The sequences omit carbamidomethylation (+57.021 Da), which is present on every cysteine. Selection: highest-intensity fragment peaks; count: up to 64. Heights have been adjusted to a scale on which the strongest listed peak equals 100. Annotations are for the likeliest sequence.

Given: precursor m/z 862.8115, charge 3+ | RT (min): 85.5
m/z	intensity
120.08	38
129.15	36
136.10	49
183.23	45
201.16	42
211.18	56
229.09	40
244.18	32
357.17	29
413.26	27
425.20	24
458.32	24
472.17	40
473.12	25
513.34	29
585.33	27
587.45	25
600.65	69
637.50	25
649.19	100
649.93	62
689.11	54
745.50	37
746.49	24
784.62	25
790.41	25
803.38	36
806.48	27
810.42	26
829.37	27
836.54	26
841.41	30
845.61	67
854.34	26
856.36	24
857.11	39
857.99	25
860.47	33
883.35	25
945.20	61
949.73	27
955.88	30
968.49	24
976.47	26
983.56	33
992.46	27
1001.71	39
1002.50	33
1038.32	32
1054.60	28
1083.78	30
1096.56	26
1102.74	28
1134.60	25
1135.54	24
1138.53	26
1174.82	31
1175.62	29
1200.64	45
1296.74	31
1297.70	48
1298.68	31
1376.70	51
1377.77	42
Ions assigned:
| m/z | ion |
|---|---|
| 1376.70 | y12 |
| 689.11 | y12++ |
| 745.50 | y13++ +L |
| 810.42 | y14++ +E |
| 945.20 | y17++ +AQA |
| 1001.71 | y18++ +L |
| 229.09 | b2 +DL |
| 357.17 | b3 +Q |
| 472.17 | b4 +D |
| 585.33 | b5 +L |
| 968.49 | b9 |
| 803.38 | b15++ |
| 129.15 | y1-H2O |
| 836.54 | y15-H2O++ |
| 201.16 | a2 |
| 845.61 | y15++ or y7 |
| 857.11 | precursor-H2O+++ |
| 1377.77 | y12 M+1 |
Potential peptides:
  DLQDLLAQAELPAILHTELNLQK, 90%
PTMs: none; Formula: C115H192N30O37; Calculated monoisotopic mass: 2585.4065 Da; Intensity explained: 32%; Bond coverage: 9 of 22; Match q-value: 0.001; Protein match: Angiotensinogen (AGT, P01019); Protein positions: 382-404; Stretches of unproven order: D1-L2, A7-A9, P12-L15, H16-K23

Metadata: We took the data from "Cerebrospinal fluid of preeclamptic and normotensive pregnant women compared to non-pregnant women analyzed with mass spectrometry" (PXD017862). Taxon: Homo sapiens. CSF (1 mL) taken before anesthetic administration, centrifuged within one hour, stored at -80 °C; label-free LC-MS/MS on an Orbitrap Fusion Lumos. Experimental condition: material: cerebrospinal fluid; clinical group: non-pregnant. Protease for the digest: trypsin. The measurements used Orbitrap Fusion Lumos as the mass spectrometer and HCD for fragmentation. Expect fragment mass errors of up to 0.5 m/z.